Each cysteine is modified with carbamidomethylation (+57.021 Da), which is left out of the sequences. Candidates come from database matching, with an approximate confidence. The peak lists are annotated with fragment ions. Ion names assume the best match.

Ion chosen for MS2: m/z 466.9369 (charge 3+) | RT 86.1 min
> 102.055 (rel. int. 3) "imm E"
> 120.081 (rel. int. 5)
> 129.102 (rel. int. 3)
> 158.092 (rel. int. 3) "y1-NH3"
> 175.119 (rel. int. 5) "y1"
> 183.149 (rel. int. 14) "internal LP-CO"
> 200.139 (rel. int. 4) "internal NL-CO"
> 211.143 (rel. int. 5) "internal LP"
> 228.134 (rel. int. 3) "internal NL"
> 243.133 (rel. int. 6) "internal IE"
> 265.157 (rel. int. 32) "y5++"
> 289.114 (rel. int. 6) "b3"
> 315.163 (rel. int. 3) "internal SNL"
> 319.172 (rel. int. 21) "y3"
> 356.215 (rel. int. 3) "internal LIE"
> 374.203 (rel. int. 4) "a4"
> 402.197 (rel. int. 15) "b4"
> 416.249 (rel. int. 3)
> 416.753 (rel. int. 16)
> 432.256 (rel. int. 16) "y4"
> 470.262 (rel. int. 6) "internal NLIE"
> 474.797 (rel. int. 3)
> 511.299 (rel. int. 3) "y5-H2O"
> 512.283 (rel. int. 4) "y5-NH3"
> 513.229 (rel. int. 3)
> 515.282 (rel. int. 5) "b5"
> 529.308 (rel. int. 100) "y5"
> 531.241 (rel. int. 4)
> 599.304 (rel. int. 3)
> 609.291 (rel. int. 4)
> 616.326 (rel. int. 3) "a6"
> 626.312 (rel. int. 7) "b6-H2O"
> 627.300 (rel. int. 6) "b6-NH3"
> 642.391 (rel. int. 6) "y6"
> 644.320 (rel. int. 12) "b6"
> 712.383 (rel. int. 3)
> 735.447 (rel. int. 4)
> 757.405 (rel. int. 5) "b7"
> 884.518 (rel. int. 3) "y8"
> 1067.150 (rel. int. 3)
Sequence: SSNLIEILPISGR
Est. probability: 99%
Modified residues: none
Monoisotopic mass: 1397.7878 Da
Matched intensity: 85%
Cleavages seen: 9 of 12
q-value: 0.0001

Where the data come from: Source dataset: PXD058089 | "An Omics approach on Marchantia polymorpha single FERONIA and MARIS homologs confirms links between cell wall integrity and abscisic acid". The sample derives from Marchantia polymorpha. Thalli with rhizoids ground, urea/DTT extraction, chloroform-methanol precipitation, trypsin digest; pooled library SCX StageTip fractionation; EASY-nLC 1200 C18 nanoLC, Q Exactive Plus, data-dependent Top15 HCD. Experimental condition: run type: fraction series; material: thallus with rhizoids; pooled conditions: Tak-1, Tak-2, Mpfer-1, Mpmri-1; extract: strong cation exchange fractionation; fraction: SCX fraction 7. The digest was prepared with trypsin. For these measurements the instrument was Q Exactive Plus and fragmentation was done by HCD.